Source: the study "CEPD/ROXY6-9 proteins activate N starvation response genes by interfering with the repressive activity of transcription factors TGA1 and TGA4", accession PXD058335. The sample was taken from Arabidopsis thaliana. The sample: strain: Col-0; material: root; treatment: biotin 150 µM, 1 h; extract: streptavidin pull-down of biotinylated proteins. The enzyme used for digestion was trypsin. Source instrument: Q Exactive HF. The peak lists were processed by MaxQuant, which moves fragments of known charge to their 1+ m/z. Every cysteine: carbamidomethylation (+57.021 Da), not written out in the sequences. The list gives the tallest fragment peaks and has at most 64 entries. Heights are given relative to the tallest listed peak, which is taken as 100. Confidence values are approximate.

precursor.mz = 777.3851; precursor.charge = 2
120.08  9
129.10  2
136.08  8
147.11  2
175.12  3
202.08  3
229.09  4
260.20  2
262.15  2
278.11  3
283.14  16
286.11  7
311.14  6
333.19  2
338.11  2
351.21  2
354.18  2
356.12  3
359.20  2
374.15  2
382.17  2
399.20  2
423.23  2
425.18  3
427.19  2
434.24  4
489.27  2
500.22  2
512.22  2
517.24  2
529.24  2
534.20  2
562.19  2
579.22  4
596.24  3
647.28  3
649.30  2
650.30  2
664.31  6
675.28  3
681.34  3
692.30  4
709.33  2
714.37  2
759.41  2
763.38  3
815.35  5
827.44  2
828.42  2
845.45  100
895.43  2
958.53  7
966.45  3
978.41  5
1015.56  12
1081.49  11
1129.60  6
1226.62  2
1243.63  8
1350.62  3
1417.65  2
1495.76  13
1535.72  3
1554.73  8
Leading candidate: FYNNGLPSNLTASR (99%)
Formula: C68H104N20O22
Calculated monoisotopic mass: 1552.7634 Da
Precursor error: -5.0 ppm
Peptide ends: one end was not made by the enzyme
Stretches of unproven order: F1-Y2, P7-L10
Peak labels: y1 = 175.12, y2 = 262.15, y3 = 333.19, y4 = 434.24, y8 = 845.45, y8^2 = 423.23, y9 = 958.53, y10 = 1015.56, y11 = 1129.60, y12 = 1243.63, b2 = 311.14, b3 = 425.18, b5 = 596.24, b6 = 709.33, y8-18 = 827.44, y8-17 = 828.42, y12-17 = 1226.62, b5-17 = 579.22, b6-17 = 692.30, a2 = 283.14, a6 = 681.34, int. SN = 202.08, int. NN = 229.09, int. YN = 278.11, int. NNG = 286.11, int. NNGL = 399.20, imm F = 120.08, imm Y = 136.08